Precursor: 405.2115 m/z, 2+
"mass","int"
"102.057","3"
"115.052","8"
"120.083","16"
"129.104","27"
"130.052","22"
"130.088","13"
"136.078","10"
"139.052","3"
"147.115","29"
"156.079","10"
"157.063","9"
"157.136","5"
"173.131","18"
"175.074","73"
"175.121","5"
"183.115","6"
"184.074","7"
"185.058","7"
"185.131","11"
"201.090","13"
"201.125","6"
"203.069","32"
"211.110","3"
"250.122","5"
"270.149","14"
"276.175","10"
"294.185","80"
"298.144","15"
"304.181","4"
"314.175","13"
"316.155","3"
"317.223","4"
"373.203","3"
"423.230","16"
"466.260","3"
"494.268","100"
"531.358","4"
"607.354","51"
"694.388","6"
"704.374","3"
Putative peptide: DSLAEFK [99%]
Formula: C36H56N8O13
Monoisotopic mass: 808.3967 Da
Source protein: Aspartyl-tRNA amidotransferase (CKN69_09715, A0A2R7ZZX7)
Location: 62-68
Stretches of unproven order: none
Marked peaks:
- 102.057: imm. E
- 120.083: imm. F
- 129.104: y1-H2O
- 130.088: y1-NH3
- 147.115: y1
- 157.136: int LA-CO
- 173.131: int SL-CO
- 175.074: a2
- 183.115: int SL-H2O
- 185.058: b2-H2O
- 185.131: int LA
- 201.090: int AE
- 201.125: int SL
- 203.069: b2
- 276.175: y2-H2O
- 294.185: y2
- 298.144: b3-H2O
- 304.181: y5(2+)
- 314.175: int LAE
- 316.155: b3
- 423.230: y3
- 494.268: y4
- 607.354: y5
- 694.388: y6

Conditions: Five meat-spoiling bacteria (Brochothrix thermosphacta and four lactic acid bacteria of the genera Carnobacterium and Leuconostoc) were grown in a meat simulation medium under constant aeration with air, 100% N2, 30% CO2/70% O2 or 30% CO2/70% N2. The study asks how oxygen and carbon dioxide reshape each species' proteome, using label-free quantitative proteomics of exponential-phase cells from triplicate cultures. Sample details: material: bacterial cells; medium: meat simulation medium; time: exponential growth phase. Digestion: trypsin. Instrument: Q Exactive HF-X; fragmentation: HCD.